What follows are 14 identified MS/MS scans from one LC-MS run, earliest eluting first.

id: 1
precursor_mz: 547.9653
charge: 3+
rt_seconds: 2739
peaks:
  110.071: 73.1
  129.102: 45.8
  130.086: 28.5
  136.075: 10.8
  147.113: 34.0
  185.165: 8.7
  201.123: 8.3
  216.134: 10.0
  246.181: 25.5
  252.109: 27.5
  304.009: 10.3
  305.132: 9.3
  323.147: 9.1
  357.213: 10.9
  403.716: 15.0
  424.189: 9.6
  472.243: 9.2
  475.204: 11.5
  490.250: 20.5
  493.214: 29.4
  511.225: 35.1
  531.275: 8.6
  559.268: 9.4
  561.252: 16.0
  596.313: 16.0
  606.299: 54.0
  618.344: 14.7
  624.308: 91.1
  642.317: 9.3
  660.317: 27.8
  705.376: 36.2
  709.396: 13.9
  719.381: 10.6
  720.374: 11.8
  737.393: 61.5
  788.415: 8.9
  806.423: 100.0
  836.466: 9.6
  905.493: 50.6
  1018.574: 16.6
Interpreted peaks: 147.11 = y1, 246.18 = y2, 490.25 = y4, 618.34 = y5, 705.38 = y6, 806.42 = y7, 403.72 = y7++, 905.49 = y8, 1018.57 = y9, 252.11 = b2, 323.15 = b3, 424.19 = b4, 511.23 = b5, 624.31 = b6, 737.39 = b7, 836.47 = b8, 129.10 = y1-H2O, 130.09 = y1-NH3, 357.21 = y3-H2O, 472.24 = y4-H2O, 788.42 = y7-H2O, 305.13 = b3-H2O, 493.21 = b5-H2O, 606.30 = b6-H2O, 719.38 = b7-H2O, 596.31 = a6, 709.40 = a7, 201.12 = SL internal, 216.13 = SK internal, 110.07 = immonium H
Proposed peptides:
  HNATSLLVTSKDEVK - 99%
PTMs: none | Theoretical neutral mass: 1640.8733 Da

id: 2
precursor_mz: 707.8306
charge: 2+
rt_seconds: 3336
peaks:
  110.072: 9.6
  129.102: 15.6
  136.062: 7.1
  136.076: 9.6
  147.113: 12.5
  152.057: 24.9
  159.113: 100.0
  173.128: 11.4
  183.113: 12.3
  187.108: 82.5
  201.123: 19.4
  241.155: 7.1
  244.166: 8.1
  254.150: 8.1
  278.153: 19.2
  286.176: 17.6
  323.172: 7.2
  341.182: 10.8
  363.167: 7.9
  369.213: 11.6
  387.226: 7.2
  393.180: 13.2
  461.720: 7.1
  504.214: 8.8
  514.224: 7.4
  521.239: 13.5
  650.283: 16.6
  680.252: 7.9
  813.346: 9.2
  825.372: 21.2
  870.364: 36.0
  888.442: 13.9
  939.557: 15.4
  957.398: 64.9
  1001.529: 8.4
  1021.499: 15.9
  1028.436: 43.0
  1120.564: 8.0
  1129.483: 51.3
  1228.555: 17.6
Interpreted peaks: 147.11 = y1, 278.15 = y2, 393.18 = y3, 521.24 = y4, 650.28 = y5, 813.35 = y6, 870.36 = y7, 957.40 = y8, 1028.44 = y9, 1129.48 = y10, 1228.56 = y11, 187.11 = b2, 286.18 = b3, 387.23 = b4, 129.10 = y1-H2O, 504.21 = y4-NH3, 369.21 = b4-H2O, 159.11 = a2, 173.13 = VT-CO internal, 183.11 = VT-H2O internal, 201.12 = VT internal, 136.08 = immonium Y
Proposed peptides:
  SVVTASGYEQDMK - 99%
PTMs: none | Theoretical neutral mass: 1413.6446 Da
Likely also present: TSSTHPDVPVVITTAHTETK, charge 3, m/z 707.70; its peaks: 514.22 = b5, 825.37 = b8, 888.44 = y8, 1001.53 = y9, 1021.50 = b10, 1120.56 = b11

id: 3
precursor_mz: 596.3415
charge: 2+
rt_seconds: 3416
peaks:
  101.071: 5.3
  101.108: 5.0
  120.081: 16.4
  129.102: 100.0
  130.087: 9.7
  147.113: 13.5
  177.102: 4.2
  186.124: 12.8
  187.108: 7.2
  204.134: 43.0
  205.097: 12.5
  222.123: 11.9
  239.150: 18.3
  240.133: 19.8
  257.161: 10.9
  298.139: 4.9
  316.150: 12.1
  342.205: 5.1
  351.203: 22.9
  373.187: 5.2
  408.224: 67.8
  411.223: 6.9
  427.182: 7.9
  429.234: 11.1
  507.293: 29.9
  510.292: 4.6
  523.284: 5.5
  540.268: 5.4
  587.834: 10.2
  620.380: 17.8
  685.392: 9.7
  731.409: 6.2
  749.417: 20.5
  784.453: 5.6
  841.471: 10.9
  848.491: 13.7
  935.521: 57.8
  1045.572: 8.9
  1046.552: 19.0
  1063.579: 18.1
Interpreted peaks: 147.11 = y1, 204.13 = y2, 351.20 = y3, 408.22 = y4, 507.29 = y5, 620.38 = y6, 749.42 = y7, 848.49 = y8, 935.52 = y9, 1063.58 = y10, 257.16 = b2, 685.39 = b6, 784.45 = b7, 841.47 = b8, 1045.57 = b10, 523.28 = b10++, 129.10 = y1-H2O, 130.09 = y1-NH3, 186.12 = y2-H2O, 187.11 = y2-NH3, 731.41 = y7-H2O, 1046.55 = y10-NH3, 239.15 = b2-H2O, 240.13 = b2-NH3, 101.11 = a1, 587.83 = p-NH3++, 177.10 = GF-CO internal, 205.10 = GF internal, 298.14 = SVE-H2O internal, 316.15 = SVE internal, 342.21 = VEL internal, 429.23 = SVEL internal, 101.07 = immonium Q, 120.08 = immonium F
Proposed peptides:
  KQSVELVGFGK - 99%
PTMs: none | Theoretical neutral mass: 1190.6659 Da

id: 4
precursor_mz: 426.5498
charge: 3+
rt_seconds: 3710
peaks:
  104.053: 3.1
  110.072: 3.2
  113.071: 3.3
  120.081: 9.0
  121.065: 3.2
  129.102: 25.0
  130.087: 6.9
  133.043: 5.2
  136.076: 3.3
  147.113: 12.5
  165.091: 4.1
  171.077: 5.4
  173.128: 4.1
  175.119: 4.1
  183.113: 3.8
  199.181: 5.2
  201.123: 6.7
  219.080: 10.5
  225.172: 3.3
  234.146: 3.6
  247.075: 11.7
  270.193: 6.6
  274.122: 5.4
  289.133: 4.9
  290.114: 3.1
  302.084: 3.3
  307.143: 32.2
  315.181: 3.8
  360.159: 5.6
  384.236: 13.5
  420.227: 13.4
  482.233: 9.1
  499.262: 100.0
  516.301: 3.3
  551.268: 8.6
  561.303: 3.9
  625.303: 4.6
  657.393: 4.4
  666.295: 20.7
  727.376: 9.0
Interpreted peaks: 147.11 = y1, 307.14 = y2, 420.23 = y3, 551.27 = y4, 666.30 = y5, 270.19 = b2, 384.24 = b3, 499.26 = b4, 727.38 = b6, 129.10 = y1-H2O, 130.09 = y1-NH3, 289.13 = y2-H2O, 290.11 = y2-NH3, 482.23 = b4-NH3, 219.08 = DM-CO internal, 247.08 = DM internal, 274.12 = LC[Carbamidomethyl] internal, 360.16 = IDM internal, 104.05 = immonium M, 133.04 = immonium C(cam)
Proposed peptides:
  RLNDIDMLC[Carbamidomethyl]K - 99%
PTMs: carbamidomethylation on C9 | Theoretical neutral mass: 1276.6268 Da

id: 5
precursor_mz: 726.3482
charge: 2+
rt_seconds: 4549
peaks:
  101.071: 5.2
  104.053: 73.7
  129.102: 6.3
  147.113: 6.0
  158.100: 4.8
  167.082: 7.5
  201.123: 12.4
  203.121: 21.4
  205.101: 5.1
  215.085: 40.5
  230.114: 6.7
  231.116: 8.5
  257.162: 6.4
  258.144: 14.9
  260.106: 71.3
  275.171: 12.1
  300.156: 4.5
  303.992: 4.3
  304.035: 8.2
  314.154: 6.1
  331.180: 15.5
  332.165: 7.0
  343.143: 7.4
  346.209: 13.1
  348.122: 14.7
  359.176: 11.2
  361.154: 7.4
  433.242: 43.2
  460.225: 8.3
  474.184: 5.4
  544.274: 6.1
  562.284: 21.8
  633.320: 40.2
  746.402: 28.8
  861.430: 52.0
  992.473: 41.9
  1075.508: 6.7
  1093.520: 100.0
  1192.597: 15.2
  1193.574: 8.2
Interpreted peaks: 147.11 = y1, 275.17 = y2, 346.21 = y3, 433.24 = y4, 562.28 = y5, 633.32 = y6, 746.40 = y7, 861.43 = y8, 992.47 = y9, 1093.52 = y10, 1192.60 = y11, 260.11 = b3, 359.18 = b4, 460.23 = b5, 129.10 = y1-H2O, 257.16 = y2-H2O, 258.14 = y2-NH3, 544.27 = y5-H2O, 1075.51 = y10-H2O, 101.07 = a2, 331.18 = a4, 201.12 = VT internal, 203.12 = MV-CO internal, 231.12 = MV internal, 300.16 = DIA internal, 314.15 = MVT-H2O internal, 332.17 = MVT internal, 348.12 = TMD internal, 104.05 = immonium M
Proposed peptides:
  GAMVTMDIAESAQK - 99%
PTMs: none | Theoretical neutral mass: 1450.6796 Da

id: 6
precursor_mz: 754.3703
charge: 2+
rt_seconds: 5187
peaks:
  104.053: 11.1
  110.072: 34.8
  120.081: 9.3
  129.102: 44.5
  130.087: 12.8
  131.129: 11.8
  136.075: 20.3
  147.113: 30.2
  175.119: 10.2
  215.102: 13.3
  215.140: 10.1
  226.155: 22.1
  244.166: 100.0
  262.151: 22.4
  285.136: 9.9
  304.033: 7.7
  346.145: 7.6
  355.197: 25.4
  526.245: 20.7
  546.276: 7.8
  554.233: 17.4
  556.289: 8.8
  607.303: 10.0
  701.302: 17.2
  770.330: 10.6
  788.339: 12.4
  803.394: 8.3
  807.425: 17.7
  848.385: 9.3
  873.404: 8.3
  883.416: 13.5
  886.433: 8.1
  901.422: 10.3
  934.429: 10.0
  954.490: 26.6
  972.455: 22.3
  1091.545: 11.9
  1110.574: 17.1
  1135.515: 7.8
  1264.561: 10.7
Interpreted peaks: 147.11 = y1, 244.17 = y2, 607.30 = y5, 807.43 = y7, 954.49 = y8, 1091.55 = y9, 546.28 = y9++, 215.10 = b2, 346.15 = b3, 554.23 = b5, 701.30 = b6, 788.34 = b7, 901.42 = b8, 972.46 = b9, 1135.52 = b10, 1264.56 = b11, 129.10 = y1-H2O, 130.09 = y1-NH3, 226.16 = y2-H2O, 355.20 = y3-H2O, 770.33 = b7-H2O, 883.42 = b8-H2O, 526.25 = a5, 104.05 = immonium M, 110.07 = immonium H, 120.08 = immonium F, 136.08 = immonium Y
Proposed peptides:
  VDMAHFSIAYEPK - 99%
PTMs: none | Theoretical neutral mass: 1506.7177 Da

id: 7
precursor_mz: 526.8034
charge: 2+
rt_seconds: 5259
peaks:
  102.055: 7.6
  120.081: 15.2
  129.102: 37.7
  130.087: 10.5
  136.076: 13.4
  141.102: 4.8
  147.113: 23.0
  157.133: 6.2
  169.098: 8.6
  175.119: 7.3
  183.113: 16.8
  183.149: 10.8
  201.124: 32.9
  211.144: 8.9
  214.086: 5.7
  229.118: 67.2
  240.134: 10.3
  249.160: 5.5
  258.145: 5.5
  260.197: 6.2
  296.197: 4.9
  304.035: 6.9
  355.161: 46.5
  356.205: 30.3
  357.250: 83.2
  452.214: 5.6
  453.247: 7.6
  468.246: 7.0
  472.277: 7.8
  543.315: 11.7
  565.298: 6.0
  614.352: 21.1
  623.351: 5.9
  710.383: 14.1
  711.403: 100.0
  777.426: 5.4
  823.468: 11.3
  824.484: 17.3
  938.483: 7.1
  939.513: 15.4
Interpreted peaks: 147.11 = y1, 260.20 = y2, 357.25 = y3, 472.28 = y4, 543.32 = y5, 614.35 = y6, 711.40 = y7, 356.21 = y7++, 824.48 = y8, 939.51 = y9, 229.12 = b2, 129.10 = y1-H2O, 130.09 = y1-NH3, 201.12 = a2, 141.10 = PA-CO internal, 169.10 = PA internal, 183.15 = LP-CO internal, 211.14 = LP internal, 240.13 = PAA internal, 355.16 = PAAD internal, 452.21 = PAADP internal, 565.30 = PAADPL internal
Proposed peptides:
  IDLPAADPLK - 99%
PTMs: none | Theoretical neutral mass: 1051.5914 Da

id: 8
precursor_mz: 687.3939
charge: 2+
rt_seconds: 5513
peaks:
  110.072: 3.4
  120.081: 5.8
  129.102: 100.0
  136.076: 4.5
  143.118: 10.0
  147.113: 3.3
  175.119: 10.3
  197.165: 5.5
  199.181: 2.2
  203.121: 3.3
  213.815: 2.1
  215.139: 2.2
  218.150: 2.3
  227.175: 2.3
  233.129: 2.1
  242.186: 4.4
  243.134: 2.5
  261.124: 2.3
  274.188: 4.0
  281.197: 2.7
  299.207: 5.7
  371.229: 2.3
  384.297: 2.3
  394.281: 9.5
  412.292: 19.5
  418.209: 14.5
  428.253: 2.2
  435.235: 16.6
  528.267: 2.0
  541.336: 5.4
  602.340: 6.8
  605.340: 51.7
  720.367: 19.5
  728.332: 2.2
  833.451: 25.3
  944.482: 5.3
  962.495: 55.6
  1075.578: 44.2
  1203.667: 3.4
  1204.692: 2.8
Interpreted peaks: 175.12 = y1, 435.24 = y3, 605.34 = y5, 720.37 = y6, 833.45 = y7, 962.50 = y8, 1075.58 = y9, 1203.67 = y10, 602.34 = y10++, 299.21 = b3, 412.29 = b4, 541.34 = b5, 418.21 = y3-NH3, 944.48 = y8-H2O, 281.20 = b3-H2O, 394.28 = b4-H2O, 143.12 = a2, 384.30 = a4, 215.14 = IE-CO internal, 233.13 = PY-CO internal, 242.19 = LK internal, 243.13 = IE internal, 261.12 = PY internal, 371.23 = KIE internal, 136.08 = immonium Y
Proposed peptides:
  GLKIEIDGIPYR - 99%
PTMs: none | Theoretical neutral mass: 1372.7715 Da

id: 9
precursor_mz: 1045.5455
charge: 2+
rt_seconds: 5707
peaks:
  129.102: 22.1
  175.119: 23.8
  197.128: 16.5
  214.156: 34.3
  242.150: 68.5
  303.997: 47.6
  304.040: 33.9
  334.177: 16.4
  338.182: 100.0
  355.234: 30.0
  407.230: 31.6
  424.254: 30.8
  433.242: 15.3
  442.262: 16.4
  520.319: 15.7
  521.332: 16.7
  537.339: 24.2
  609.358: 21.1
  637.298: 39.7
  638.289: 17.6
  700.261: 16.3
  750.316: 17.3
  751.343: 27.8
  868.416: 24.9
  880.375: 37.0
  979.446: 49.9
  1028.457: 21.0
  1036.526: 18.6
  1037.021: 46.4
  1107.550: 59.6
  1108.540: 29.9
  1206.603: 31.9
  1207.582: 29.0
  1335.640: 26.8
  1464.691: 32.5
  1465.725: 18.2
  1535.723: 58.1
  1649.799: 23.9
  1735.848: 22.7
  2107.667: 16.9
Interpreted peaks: 175.12 = y1, 338.18 = y2, 637.30 = y5, 751.34 = y6, 880.38 = y7, 979.45 = y8, 1107.55 = y9, 1206.60 = y10, 1335.64 = y11, 1464.69 = y12, 1535.72 = y13, 1735.85 = y15, 868.42 = y15++, 242.15 = b2, 355.23 = b3, 442.26 = b4, 424.25 = b4-H2O, 537.34 = b5-H2O, 609.36 = b6-NH3, 214.16 = a2, 1036.53 = p-H2O++, 1037.02 = p-NH3++
Proposed peptides:
  QLISIAEEVKVENPSDYR - 99%
PTMs: none | Theoretical neutral mass: 2089.0691 Da

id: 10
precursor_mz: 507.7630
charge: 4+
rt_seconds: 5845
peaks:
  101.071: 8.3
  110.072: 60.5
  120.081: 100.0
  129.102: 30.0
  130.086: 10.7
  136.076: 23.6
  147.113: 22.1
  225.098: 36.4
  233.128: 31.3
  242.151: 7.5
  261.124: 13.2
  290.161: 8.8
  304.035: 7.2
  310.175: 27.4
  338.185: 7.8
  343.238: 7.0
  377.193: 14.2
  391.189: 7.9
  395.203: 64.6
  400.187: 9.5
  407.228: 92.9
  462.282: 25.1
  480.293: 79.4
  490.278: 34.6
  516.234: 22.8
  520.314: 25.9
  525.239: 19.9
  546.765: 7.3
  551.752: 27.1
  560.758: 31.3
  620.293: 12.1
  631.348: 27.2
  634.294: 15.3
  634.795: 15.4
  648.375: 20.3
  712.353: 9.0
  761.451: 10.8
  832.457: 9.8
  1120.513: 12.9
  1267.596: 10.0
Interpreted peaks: 147.11 = y1, 310.18 = y2, 407.23 = y3, 520.31 = y4, 648.38 = y5, 761.45 = y6, 490.28 = y8++, 712.35 = b6, 400.19 = b7++, 525.24 = b9++, 1120.51 = b10, 560.76 = b10++, 1267.60 = b11, 634.29 = b11++, 129.10 = y1-H2O, 130.09 = y1-NH3, 631.35 = y5-NH3, 391.19 = b7-H2O++, 516.23 = b9-H2O++, 551.75 = b10-H2O++, 225.10 = HS internal, 233.13 = PY-CO internal, 242.15 = IQ internal, 261.12 = PY internal, 338.19 = IHS internal, 101.07 = immonium Q, 110.07 = immonium H, 120.08 = immonium F, 136.08 = immonium Y, 634.80 = b11++ 13C
Proposed peptides:
  KDSMIHSYSAFIQLPYK - 99%
PTMs: none | Theoretical neutral mass: 2027.0186 Da

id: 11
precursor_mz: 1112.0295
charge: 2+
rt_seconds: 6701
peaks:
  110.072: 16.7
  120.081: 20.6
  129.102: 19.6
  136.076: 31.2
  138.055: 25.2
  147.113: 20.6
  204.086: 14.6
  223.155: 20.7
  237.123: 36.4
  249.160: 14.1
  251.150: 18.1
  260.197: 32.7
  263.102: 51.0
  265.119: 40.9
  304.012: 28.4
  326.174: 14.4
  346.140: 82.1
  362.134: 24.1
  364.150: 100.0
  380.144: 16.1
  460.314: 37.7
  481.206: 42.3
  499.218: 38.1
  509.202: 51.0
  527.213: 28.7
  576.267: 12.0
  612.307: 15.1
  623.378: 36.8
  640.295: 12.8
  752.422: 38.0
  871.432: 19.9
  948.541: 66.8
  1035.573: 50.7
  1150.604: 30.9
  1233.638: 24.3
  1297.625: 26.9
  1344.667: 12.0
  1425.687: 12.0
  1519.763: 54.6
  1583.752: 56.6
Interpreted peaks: 147.11 = y1, 260.20 = y2, 460.31 = y4, 623.38 = y5, 752.42 = y6, 948.54 = y8, 1035.57 = y9, 1150.60 = y10, 1297.63 = y11, 1425.69 = y12, 1583.75 = y14, 263.10 = b2, 364.15 = b3, 527.21 = b4, 640.30 = b5, 129.10 = y1-H2O, 1233.64 = y11-CH4SO, 1519.76 = y14-CH4SO, 346.14 = b3-H2O, 509.20 = b4-H2O, 499.22 = a4, 612.31 = a5, 237.12 = TY-CO internal, 265.12 = TY internal, 326.17 = PVE internal, 362.13 = DTY-H2O internal, 380.14 = DTY internal, 576.27 = PVEYS internal, 120.08 = immonium F, 136.08 = immonium Y
Proposed peptides:
  FDTYIGTQM[Oxidation]DSPVEYSIIK - 99%
PTMs: oxidation on M9 | Theoretical neutral mass: 2222.0453 Da

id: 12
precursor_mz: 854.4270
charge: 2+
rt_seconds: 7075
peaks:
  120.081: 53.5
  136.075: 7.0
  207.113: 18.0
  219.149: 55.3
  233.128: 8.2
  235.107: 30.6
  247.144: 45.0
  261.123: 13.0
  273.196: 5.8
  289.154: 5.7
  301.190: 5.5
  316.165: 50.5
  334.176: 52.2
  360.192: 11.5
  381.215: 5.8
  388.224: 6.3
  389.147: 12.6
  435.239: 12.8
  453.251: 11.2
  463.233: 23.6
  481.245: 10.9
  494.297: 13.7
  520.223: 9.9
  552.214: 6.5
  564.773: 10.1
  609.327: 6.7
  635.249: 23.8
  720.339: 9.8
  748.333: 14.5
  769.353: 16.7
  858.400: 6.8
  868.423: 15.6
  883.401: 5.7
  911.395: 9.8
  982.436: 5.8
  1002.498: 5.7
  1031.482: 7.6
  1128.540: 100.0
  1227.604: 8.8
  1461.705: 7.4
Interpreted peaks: 381.22 = y3, 494.30 = y4, 609.33 = y5, 769.35 = y6, 868.42 = y7, 1031.48 = y8, 1128.54 = y9, 564.77 = y9++, 1227.60 = y10, 1461.71 = y12, 247.14 = b2, 334.18 = b3, 481.25 = b4, 316.17 = b3-H2O, 463.23 = b4-H2O, 219.15 = a2, 453.25 = a4, 207.11 = SF-CO internal, 233.13 = PY-CO internal, 235.11 = SF internal, 261.12 = PY internal, 360.19 = VPY internal, 389.15 = C[Carbamidomethyl]DL internal, 520.22 = PYVC[Carbamidomethyl] internal, 552.21 = C[Carbamidomethyl]DLY internal, 635.25 = PYVC[Carbamidomethyl]D internal, 748.33 = PYVC[Carbamidomethyl]DL internal, 120.08 = immonium F, 136.08 = immonium Y
Proposed peptides:
  FVSFVPYVC[Carbamidomethyl]DLYAK - 99%
PTMs: carbamidomethylation on C9 | Theoretical neutral mass: 1706.8378 Da

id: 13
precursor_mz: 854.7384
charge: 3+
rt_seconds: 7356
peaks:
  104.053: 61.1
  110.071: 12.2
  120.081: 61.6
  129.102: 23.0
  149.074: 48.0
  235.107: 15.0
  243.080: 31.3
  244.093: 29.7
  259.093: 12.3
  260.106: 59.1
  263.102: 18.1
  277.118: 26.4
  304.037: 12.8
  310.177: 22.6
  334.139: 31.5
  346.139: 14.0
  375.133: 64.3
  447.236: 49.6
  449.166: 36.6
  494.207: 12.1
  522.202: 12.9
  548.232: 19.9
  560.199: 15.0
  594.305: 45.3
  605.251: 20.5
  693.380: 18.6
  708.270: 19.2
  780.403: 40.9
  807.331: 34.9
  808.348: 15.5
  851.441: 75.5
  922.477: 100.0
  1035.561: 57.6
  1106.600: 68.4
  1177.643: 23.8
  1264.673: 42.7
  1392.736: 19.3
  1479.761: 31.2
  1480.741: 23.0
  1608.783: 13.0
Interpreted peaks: 310.18 = y2, 447.24 = y3, 594.31 = y4, 693.38 = y5, 780.40 = y6, 851.44 = y7, 922.48 = y8, 1035.56 = y9, 1106.60 = y10, 1177.64 = y11, 1264.67 = y12, 1392.74 = y14, 1479.76 = y15, 1608.78 = y16, 260.11 = b2, 375.13 = b3, 522.20 = b4, 708.27 = b6, 807.33 = b7, 129.10 = y1-H2O, 243.08 = b2-NH3, 494.21 = a4, 235.11 = DF-CO internal, 244.09 = QD internal, 263.10 = DF internal, 277.12 = FE internal, 334.14 = DFA internal, 449.17 = DFAD internal, 104.05 = immonium M, 110.07 = immonium H, 120.08 = immonium F
Proposed peptides:
  MQDFADVFESGASAALAASVFHYK - 99%
PTMs: none | Theoretical neutral mass: 2561.1897 Da

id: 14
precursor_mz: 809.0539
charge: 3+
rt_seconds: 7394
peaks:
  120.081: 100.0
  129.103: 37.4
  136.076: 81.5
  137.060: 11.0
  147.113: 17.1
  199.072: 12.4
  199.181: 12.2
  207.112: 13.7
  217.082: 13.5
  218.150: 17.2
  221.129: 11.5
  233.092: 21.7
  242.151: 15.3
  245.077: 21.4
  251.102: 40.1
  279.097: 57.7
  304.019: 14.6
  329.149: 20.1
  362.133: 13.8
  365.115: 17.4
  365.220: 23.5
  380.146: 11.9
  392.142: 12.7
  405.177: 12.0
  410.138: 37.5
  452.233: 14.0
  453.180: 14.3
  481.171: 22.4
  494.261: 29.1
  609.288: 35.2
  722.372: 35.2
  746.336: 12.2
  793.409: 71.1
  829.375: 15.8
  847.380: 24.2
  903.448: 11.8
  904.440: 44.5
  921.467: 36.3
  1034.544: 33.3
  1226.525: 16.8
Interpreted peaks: 147.11 = y1, 218.15 = y2, 365.22 = y3, 494.26 = y4, 609.29 = y5, 722.37 = y6, 793.41 = y7, 921.47 = y8, 1034.54 = y9, 129.10 = y1-H2O, 903.45 = y8-H2O, 904.44 = y8-NH3, 452.23 = y8-H2O++, 746.34 = b6-H2O, 847.38 = b7-H2O, 1226.53 = b10-H2O, 199.07 = DT-H2O internal, 217.08 = DT internal, 242.15 = LQ internal, 245.08 = DE internal, 251.10 = DY-CO internal, 279.10 = DY internal, 362.13 = YDT-H2O internal, 380.15 = YDT internal, 392.14 = DEF internal, 120.08 = immonium F, 136.08 = immonium Y
Proposed peptides:
  ELKDYDTYDTFLQAIDEFAK - 90%
PTMs: none | Theoretical neutral mass: 2424.1373 Da

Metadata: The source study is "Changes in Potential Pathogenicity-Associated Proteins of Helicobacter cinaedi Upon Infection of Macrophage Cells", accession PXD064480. The material is from Helicobacter cinaedi CCUG 18818 = ATCC BAA-847. Digestion protease: trypsin. The instrument was Q Exactive HF.